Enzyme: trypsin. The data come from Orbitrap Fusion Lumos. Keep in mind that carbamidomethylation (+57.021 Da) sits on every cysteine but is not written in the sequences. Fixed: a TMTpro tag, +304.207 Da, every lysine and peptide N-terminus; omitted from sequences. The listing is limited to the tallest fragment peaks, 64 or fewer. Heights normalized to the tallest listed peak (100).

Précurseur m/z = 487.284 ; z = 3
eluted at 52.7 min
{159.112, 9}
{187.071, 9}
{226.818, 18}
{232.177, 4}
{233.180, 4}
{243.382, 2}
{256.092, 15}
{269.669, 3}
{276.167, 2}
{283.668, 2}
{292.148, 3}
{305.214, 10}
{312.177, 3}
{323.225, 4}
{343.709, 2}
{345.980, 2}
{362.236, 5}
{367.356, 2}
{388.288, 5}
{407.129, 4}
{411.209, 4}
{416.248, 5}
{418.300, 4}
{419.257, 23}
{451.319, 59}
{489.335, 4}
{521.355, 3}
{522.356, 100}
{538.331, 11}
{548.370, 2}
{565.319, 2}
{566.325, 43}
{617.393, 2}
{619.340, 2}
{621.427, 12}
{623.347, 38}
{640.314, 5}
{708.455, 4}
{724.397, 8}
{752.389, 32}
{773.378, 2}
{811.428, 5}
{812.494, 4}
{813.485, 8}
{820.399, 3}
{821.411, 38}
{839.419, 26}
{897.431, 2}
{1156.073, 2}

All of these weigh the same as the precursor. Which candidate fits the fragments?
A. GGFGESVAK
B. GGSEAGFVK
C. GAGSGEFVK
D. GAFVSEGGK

Candidate A. How many b and y ions does each candidate match? 10 for A, 3 for B, 2 for C and 2 for D.

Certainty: almost certain
Labelled peaks:
internal GE: 187.07
cleaved tag: 305.21
b1: 362.24
b2: 419.26
y1: 451.32
y2: 522.36
a3: 538.33
b3: 566.33
y3: 621.43
b4: 623.35
y4: 708.46
a5: 724.40
b5: 752.39
a6: 811.43
b6-H2O: 821.41
b6: 839.42